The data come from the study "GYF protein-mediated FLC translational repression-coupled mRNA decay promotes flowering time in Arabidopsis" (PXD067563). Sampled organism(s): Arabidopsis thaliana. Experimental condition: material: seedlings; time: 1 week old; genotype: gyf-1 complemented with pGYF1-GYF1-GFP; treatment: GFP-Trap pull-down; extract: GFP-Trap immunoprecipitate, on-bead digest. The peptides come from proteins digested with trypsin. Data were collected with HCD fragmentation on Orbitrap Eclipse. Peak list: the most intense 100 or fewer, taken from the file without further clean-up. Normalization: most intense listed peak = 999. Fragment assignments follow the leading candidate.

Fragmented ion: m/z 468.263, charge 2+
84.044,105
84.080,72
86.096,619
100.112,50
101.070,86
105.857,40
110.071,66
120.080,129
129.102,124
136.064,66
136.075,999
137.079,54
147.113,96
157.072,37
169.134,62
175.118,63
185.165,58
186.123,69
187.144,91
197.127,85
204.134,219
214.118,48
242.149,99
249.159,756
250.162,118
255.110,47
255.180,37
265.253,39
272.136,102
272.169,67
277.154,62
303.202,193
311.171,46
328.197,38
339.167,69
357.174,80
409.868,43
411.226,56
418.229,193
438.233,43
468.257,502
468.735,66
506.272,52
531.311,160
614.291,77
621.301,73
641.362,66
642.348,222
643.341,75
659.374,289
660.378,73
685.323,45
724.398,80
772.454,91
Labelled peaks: immonium Y 136.075, a2 249.159, immonium L/I 86.096, y6 659.374, y6-NH3 642.348, y2 204.134, y4 418.229, y3 303.202, y5 531.311, y1-H2O 129.102, a2 isotope 250.162, immonium Q-NH3 84.044, int. IQ 242.149, y1 147.113, y7 772.454, immonium Q 101.070, int. QID 357.174, y6 isotope 660.378, immonium K-NH3 84.080, y2-H2O 186.123, y6-H2O 641.362, b2 277.154, immonium Y isotope 137.079
Peptide matches:
* YIQIDVGK - confident, 99%
Modifications: none | Elemental formula: C43H70N10O13 | Calculated mass: 934.5124 Da | Explained intensity: 67% | Cleavages seen: 7 of 7 | Measured neutral mass: 934.511 Da | Residues the ladder does not order: none
Likely co-fragmented peptide: IDRNDAVDSMLR (3+, m/z 468.90): y1 175.118, y4 506.272, b5 614.291, y5 621.301, b6 685.323